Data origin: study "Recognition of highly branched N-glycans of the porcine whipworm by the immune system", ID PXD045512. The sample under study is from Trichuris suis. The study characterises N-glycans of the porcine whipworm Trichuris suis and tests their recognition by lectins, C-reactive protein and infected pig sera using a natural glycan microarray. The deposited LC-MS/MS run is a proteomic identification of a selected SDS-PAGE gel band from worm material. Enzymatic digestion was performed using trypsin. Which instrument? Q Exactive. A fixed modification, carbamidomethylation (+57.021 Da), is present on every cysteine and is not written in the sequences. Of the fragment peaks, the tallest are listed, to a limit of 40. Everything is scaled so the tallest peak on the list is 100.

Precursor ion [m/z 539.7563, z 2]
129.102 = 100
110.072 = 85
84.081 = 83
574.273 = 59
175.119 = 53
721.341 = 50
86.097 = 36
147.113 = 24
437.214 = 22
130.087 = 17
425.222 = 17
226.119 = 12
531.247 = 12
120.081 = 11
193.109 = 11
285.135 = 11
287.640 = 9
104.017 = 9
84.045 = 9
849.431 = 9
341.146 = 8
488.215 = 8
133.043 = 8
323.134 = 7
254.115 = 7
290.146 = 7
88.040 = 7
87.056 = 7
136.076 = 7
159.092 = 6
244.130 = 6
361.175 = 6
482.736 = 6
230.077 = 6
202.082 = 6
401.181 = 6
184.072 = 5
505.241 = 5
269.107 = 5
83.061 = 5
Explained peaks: 84.081 imm. K-NH3, 87.056 a1, 88.040 imm. D, 110.072 imm. H, 120.081 imm. F, 175.119 y1, 202.082 a2, 230.077 b2, 244.130 int. DK, 285.135 int. FH, 287.640 y4++, 290.146 y2, 341.146 b3-NH3, 361.175 y5++, 425.222 y6++, 437.214 y3, 482.736 y7++, 488.215 b4-NH3, 505.241 b4, 531.247 p-NH3++, 574.273 y4, 721.341 y5, 849.431 y6
Best match: NDKFHFDR [confident]
Backbone bonds with an ion: 7 of 7
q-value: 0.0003